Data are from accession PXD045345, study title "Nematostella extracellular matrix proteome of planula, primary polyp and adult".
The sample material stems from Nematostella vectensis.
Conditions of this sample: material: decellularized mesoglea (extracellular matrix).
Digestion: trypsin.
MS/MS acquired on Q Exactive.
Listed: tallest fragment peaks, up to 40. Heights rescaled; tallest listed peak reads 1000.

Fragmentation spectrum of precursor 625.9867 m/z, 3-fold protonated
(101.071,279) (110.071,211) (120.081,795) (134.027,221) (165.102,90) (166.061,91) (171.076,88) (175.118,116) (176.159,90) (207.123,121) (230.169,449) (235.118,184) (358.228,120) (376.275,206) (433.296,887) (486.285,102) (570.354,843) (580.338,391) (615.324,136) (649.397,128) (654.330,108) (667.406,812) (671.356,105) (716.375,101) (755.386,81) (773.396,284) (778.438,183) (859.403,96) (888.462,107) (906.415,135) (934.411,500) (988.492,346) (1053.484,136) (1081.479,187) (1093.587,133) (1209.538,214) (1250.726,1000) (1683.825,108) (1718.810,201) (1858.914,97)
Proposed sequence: [TMT6plex]-QQETGC[Carbamidomethyl]FQ[Deamidated]PHGK[TMT6plex] - tentative, 55%; something unlisted - tentative, 45%
Neutral mass: 1874.938 Da
Ion assignments:
mz,ion
376.28,y1
433.30,y2
570.35,y3
667.41,y4
358.23,b1
486.29,b2
615.32,b3
716.38,b4
773.40,b5
1209.54,b8
649.40,y4-H2O
755.39,b5-H2O
207.12,internal PH-CO
235.12,internal PH
101.07,Imm-Q
110.07,Imm-H
120.08,Imm-F
230.17,tag ion